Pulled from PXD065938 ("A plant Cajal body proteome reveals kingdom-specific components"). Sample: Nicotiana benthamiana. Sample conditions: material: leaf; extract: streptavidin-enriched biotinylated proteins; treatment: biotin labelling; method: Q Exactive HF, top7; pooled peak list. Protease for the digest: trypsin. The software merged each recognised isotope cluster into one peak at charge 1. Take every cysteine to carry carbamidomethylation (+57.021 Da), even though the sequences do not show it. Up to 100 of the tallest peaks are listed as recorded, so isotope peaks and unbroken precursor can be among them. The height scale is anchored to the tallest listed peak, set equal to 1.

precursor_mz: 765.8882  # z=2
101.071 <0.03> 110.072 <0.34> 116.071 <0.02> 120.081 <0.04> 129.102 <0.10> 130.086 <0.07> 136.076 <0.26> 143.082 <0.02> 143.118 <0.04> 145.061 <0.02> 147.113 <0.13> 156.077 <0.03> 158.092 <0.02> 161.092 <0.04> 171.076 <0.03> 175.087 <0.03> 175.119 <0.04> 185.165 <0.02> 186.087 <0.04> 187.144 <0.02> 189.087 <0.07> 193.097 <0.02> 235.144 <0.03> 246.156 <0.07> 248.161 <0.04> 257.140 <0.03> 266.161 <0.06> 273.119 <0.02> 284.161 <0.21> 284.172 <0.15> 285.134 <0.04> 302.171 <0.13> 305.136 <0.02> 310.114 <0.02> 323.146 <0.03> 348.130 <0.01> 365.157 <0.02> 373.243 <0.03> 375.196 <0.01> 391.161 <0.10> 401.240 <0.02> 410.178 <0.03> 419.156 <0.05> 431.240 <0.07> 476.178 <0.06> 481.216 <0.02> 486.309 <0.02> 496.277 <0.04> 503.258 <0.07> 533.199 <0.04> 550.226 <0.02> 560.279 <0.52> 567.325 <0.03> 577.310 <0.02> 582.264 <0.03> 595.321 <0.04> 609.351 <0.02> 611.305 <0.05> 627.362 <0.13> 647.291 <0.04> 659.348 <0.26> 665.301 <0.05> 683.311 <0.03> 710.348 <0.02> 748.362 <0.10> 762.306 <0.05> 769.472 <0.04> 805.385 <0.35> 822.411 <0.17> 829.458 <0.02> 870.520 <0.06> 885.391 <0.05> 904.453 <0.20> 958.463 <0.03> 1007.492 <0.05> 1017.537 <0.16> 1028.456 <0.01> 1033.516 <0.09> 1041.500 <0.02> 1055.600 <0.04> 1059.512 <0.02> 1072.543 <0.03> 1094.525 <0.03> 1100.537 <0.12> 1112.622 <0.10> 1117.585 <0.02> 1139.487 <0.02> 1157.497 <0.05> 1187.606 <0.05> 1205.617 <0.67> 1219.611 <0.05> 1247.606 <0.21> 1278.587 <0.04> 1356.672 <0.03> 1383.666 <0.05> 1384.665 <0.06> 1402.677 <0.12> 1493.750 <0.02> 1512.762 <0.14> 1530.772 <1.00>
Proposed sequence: [-17.0265]-QSGYGGQTKPIFHK
Confidence in the match: confident, 99%
Other contenders: none close
Mods: cyclisation to pyroglutamate on the N-terminus | Molecular formula: C70H103N19O20 | Mass error: -0.5 ppm | Backbone bonds with an ion: 8 of 13
What each peak is:
- 147.113: y1
- 284.172: y2
- 431.240: y3
- 769.472: y6
- 870.520: y7
- 1055.600: y9
- 1112.622: y10
- 419.156: b4
- 476.178: b5
- 533.199: b6
- 762.306: b8
- 1100.537: b11
- 1247.606: b12
- 1384.665: b13
- 129.102: y1-H2O
- 130.086: y1-NH3
- 266.161: y2-H2O
- 171.076: a2
- 391.161: a4
- 1072.543: a11
- 1219.611: a12
- 1356.672: a13
- 1530.772: prec
- 486.309: int KPIF
- 101.071: immonium Q
- 110.072: immonium H
- 120.081: immonium F
- 136.076: immonium Y